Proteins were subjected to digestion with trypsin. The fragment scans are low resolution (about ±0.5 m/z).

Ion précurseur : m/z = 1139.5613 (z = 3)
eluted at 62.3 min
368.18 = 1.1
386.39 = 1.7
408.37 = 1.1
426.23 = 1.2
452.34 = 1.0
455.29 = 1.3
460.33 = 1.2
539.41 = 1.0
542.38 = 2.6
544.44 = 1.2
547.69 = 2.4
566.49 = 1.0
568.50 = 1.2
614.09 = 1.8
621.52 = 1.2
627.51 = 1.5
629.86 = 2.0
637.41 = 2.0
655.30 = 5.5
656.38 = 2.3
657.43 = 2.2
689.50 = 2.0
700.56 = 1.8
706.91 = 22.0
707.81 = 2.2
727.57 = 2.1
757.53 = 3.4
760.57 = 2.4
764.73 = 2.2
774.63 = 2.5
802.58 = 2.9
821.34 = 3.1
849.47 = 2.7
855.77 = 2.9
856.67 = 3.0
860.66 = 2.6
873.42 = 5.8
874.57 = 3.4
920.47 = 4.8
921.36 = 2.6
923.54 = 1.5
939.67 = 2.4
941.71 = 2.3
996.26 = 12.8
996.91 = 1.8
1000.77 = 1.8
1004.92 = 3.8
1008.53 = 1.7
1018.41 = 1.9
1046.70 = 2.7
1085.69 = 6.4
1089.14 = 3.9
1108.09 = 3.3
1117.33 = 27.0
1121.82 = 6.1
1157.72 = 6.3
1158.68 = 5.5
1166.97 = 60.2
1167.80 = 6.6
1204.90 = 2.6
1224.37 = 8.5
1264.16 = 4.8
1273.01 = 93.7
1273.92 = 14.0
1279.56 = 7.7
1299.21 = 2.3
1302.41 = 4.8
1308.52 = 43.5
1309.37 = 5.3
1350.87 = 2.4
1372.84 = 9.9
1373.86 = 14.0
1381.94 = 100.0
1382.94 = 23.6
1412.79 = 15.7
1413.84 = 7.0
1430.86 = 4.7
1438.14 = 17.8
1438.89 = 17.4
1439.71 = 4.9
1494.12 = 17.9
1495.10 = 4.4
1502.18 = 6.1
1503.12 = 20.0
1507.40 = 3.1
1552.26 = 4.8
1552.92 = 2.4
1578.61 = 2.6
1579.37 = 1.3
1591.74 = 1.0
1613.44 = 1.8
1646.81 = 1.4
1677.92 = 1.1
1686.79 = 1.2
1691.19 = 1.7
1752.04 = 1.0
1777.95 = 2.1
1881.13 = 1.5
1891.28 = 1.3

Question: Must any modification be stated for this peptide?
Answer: No reportable modification.

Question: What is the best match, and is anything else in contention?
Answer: GGAEVQIFAPDVPQMHVIDHTKGEPSERESR
Conf.: 0.99

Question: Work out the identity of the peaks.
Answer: 542.38 -> b6, 655.30 -> b7, 656.38 -> b7 iso1, 706.91 -> y12^2 or y18-H2O^3, 802.58 -> b8, 860.66 -> y7, 873.42 -> b9, 874.57 -> b9 iso1, 1046.70 -> y9, 1085.69 -> b11, 1117.33 -> y19^2, 1166.97 -> y20^2, 1224.37 -> y21^2, 1273.01 -> y22^2, 1279.56 -> b24^2, 1299.21 -> y23-H2O^2, 1308.52 -> y23^2, 1372.84 -> y24-H2O^2, 1381.94 -> y24^2, 1412.79 -> y12, 1413.84 -> y12 iso1, 1438.14 -> y25^2, 1494.12 -> y26-NH3^2, 1578.61 -> b29^2, 1677.92 -> b16

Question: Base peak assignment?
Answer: The peak at m/z 1381.94 belongs to y24^2, i.e. the last 24 residues (FAPDVPQMHVIDHTKGEPSERESR), charge 2+.

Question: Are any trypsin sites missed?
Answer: 2 found, after K22 and R28.